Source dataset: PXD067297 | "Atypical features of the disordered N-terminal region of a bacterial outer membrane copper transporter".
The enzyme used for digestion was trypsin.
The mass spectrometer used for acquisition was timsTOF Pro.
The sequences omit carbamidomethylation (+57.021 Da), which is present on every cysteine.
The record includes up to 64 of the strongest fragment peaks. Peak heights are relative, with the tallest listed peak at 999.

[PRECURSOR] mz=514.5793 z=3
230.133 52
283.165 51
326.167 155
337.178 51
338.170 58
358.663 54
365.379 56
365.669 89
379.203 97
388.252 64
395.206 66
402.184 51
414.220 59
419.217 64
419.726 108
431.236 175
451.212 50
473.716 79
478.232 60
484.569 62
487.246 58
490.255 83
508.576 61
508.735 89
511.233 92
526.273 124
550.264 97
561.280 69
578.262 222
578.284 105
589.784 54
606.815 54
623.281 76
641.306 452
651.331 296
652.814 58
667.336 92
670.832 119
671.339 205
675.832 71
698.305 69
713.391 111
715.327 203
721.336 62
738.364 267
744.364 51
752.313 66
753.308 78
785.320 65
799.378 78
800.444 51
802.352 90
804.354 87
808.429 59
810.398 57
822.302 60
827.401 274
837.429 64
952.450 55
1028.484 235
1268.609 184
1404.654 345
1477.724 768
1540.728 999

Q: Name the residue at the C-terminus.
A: Residue: arginine (R).

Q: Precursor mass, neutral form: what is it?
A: A neutral mass of 1540.716 Da follows from (m/z − 1.00728) × 3.

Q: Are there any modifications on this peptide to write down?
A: Yes - oxidation on M10.

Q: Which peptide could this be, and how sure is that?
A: HAGLFDVSHM[Oxidation]GQAR
Confidence: 99%

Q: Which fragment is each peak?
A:
mz,ion
431.236,y4
578.262,y5
715.327,y6
802.352,y7
451.212,y8²⁺
508.735,y9²⁺
1404.654,y13
379.203,b4
526.273,b5
641.306,b6
827.401,b8
651.331,y6-CH4SO
698.305,y6-NH3
785.320,y7-NH3
837.429,y8-CH4SO
419.217,y8-CH4SO²⁺
952.450,y9-CH4SO
623.281,b6-H2O
508.576,parent-H2O³⁺

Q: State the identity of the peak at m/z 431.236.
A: The identity of the m/z 431.236 peak is y4: the last 4 residues (GQAR), charge 1+.